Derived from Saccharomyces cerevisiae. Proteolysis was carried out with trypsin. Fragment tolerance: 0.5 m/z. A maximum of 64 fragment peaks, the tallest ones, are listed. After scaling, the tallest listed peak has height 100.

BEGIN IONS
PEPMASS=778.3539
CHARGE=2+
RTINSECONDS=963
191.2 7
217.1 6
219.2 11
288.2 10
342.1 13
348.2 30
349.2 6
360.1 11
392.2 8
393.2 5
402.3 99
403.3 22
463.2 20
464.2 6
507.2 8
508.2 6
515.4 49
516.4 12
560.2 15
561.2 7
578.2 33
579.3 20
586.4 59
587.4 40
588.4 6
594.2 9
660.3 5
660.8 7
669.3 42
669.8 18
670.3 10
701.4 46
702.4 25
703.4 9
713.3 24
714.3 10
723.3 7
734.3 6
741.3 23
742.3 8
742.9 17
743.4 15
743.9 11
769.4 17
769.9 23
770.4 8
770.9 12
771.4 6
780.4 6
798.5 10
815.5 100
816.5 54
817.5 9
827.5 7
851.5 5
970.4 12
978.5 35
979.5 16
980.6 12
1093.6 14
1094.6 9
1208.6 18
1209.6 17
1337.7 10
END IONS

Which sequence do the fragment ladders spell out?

Precursor at m/z 778.3539 and 2+, hence neutral mass 1554.693 Da.

The y series is read from the C-terminus and starts from water plus a proton (19.018):
y2 288.2: +269.2 = tentatively L/I + R, order unknown
y3 402.3: +114.1 = N
y4 515.4: +113.1 = L/I
y5 586.4: +71.0 = A
y6 701.4: +115.0 = D
y7 815.5: +114.1 = N
y8 978.5: +163.0 = Y
y9 1093.6: +115.1 = D
y10 1208.6: +115.0 = D
y11 1337.7: +129.1 = E
Final y -> MH+: 218.0 = tentatively A + F, or A + M(+15.99), or M + S, order unknown

For the b series, read from the N-terminus and start from a proton (1.007):
b2 219.2: +218.2 = tentatively A + F, or A + M(+15.99), or M + S, order unknown
b3 348.2: +129.0 = E
b4 463.2: +115.0 = D
b5 578.2: +115.0 = D
b6 741.3: +163.1 = Y
b8 970.4: +229.1 = tentatively D + N, or K/Q + T, order unknown

Partial sequence: <218.2>EDDYNDALN<269.2>. L stands for leucine or isoleucine, which have the same mass.

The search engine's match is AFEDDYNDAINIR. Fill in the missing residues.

AF accounts for the 218.2 gap (calc. 218.106).
IR accounts for the 269.2 gap (calc. 269.185).
Total: 1554.695 Da calculated, 1554.693 Da from the precursor.

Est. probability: 0.99
Assigned peaks:
mz,ion
288.2,y2
402.3,y3
515.4,y4
586.4,y5
701.4,y6
815.5,y7
978.5,y8
1093.6,y9
1208.6,y10
1337.7,y11
669.3,y11++
742.9,y12++
219.2,b2
348.2,b3
463.2,b4
578.2,b5
741.3,b6
970.4,b8
798.5,y7-NH3
660.3,y11-H2O++
560.2,b5-H2O
723.3,b6-H2O
191.2,a2
713.3,a6
827.5,a7
769.4,precursor-H2O++
403.3,y3 13C
464.2,b4 13C
516.4,y4 13C
702.4,y6 13C
742.3,b6 13C
816.5,y7 13C
979.5,y8 13C
1094.6,y9 13C
1209.6,y10 13C